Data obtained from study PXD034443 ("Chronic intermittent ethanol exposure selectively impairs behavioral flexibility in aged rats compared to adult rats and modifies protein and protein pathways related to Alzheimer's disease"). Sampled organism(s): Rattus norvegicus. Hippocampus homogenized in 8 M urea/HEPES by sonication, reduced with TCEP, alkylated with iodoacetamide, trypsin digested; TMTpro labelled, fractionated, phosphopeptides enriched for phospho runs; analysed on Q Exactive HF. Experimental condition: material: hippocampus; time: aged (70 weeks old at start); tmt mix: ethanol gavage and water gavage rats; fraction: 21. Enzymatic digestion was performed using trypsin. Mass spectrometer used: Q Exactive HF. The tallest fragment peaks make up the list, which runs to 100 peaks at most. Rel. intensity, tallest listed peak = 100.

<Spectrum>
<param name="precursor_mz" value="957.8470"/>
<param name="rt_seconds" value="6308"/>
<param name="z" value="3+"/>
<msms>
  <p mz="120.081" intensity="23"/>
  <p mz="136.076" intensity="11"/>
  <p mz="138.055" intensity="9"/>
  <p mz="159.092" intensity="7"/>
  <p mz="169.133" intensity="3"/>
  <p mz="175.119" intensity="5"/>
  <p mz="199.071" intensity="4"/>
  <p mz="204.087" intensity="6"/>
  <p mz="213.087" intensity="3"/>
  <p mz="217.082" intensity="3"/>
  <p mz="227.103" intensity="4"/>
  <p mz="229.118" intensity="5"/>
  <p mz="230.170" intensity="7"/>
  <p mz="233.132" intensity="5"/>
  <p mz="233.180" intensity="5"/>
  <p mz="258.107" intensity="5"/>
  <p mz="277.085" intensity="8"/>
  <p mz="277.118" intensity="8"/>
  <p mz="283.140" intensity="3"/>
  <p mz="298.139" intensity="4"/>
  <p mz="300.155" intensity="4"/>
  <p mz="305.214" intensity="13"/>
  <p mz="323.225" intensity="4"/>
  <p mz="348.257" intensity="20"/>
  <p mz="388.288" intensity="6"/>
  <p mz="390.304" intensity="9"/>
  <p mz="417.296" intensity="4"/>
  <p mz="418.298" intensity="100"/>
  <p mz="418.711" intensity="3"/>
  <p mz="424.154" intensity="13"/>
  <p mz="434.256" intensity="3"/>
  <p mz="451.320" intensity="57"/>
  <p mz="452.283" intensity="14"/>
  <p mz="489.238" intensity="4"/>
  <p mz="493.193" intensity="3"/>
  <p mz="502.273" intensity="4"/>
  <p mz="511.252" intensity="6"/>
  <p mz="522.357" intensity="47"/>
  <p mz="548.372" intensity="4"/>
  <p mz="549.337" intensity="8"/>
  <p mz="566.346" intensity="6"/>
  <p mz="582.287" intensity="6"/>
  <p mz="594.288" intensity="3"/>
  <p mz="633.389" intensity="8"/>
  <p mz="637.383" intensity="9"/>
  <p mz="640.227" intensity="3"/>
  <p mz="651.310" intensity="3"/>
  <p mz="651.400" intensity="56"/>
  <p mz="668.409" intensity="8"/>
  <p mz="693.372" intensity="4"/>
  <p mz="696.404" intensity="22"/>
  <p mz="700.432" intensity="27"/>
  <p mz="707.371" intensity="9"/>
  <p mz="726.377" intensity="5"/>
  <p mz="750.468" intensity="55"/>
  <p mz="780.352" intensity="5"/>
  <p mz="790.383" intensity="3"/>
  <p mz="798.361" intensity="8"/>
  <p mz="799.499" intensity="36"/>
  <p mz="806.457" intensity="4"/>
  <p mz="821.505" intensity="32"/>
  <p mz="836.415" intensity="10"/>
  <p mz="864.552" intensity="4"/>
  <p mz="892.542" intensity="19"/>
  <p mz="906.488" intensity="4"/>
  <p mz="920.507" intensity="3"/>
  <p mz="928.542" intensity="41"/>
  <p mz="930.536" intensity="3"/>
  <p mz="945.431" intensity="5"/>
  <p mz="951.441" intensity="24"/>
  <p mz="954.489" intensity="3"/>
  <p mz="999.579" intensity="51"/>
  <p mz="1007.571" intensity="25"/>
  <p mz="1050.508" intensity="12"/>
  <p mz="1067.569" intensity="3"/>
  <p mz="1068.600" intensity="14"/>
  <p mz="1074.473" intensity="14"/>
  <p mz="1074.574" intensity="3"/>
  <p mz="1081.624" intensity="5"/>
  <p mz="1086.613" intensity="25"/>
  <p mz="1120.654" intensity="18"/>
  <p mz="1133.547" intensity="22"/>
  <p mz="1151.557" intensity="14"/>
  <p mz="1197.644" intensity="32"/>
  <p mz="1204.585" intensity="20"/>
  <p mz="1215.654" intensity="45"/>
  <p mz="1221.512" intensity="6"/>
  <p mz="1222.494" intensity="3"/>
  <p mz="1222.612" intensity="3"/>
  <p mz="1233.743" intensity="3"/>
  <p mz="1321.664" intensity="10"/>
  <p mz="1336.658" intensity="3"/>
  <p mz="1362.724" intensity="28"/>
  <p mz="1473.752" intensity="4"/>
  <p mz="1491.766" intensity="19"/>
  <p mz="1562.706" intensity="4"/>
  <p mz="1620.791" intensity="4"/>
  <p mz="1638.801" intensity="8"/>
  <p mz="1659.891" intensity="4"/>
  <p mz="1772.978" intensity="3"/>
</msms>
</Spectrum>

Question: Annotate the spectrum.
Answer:
m/z 451.320: y1
m/z 522.357: y2
m/z 651.400: y3
m/z 750.468: y4
m/z 821.505: y5
m/z 892.542: y6
m/z 1007.571: y7
m/z 1120.654: y8
m/z 1233.743: y9
m/z 418.298: b1
m/z 700.432: b4
m/z 799.499: b5
m/z 928.542: b6
m/z 999.579: b7
m/z 1086.613: b8
m/z 1215.654: b9
m/z 1362.724: b10
m/z 1491.766: b11
m/z 1638.801: b12
m/z 633.389: y3-H2O
m/z 1068.600: b8-H2O
m/z 1197.644: b9-H2O
m/z 1473.752: b11-H2O
m/z 1620.791: b12-H2O
m/z 390.304: a1
m/z 199.071: int SE-H2O
m/z 217.082: int SE
m/z 229.118: int VE
m/z 258.107: int DAA
m/z 277.085: int EM[Oxidation]
m/z 277.118: int EF
m/z 283.140: int PGQ
m/z 300.155: int VEA
m/z 424.154: int FEM[Oxidation]
m/z 489.238: int M[Oxidation]ILD
m/z 493.193: int SEFE
m/z 511.252: int PGQVE
m/z 582.287: int PGQVEA
m/z 120.081: immonium F
m/z 305.214: cleaved tag

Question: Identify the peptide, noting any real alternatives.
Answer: [TMTpro]-IPGQVEASEFEM[Oxidation]ILDAAVEAK[TMTpro]
Confidence in the match: confident
Competing matches: nothing close

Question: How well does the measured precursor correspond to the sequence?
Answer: Calc. m/z 957.8484, error -1.4 ppm.